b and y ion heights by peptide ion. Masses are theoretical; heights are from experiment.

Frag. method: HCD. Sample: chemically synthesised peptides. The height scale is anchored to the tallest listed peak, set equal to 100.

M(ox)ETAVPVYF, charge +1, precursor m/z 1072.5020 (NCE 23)
peak_mz 277.09 | height 2 | label b2,
peak_mz 329.15 | height 7 | label y2,
peak_mz 378.13 | height 2 | label b3,
peak_mz 449.17 | height 16 | label b4,
peak_mz 525.27 | height 100 | label y4,
peak_mz 548.24 | height 56 | label b5,
peak_mz 624.34 | height 6 | label y5,
peak_mz 645.29 | height 4 | label b6,
peak_mz 744.36 | height 12 | label b7,
peak_mz 907.42 | height 13 | label b8

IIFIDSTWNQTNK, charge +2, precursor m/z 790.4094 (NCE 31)
peak_mz 147.11 | height 27 | label y1,
peak_mz 227.18 | height 75 | label b2,
peak_mz 261.16 | height 32 | label y2,
peak_mz 362.20 | height 11 | label y3,
peak_mz 374.24 | height 39 | label b3,
peak_mz 490.26 | height 6 | label y4,
peak_mz 604.30 | height 23 | label y5,
peak_mz 790.38 | height 100 | label y6,
peak_mz 891.43 | height 15 | label y7,
peak_mz 978.46 | height 21 | label y8,
peak_mz 1093.49 | height 78 | label y9,
peak_mz 1206.57 | height 23 | label y10,
peak_mz 1353.64 | height 50 | label y11

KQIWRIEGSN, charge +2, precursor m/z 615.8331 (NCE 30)
peak_mz 133.06 | height 24 | label y1,
peak_mz 257.16 | height 12 | label b2,
peak_mz 277.11 | height 10 | label y3,
peak_mz 477.78 | height 18 | label b7^2,
peak_mz 549.81 | height 24 | label b9^2,
peak_mz 675.34 | height 22 | label y6,
peak_mz 861.42 | height 60 | label y7,
peak_mz 974.51 | height 100 | label y8,
peak_mz 1011.57 | height 13 | label b8,
peak_mz 1102.56 | height 65 | label y9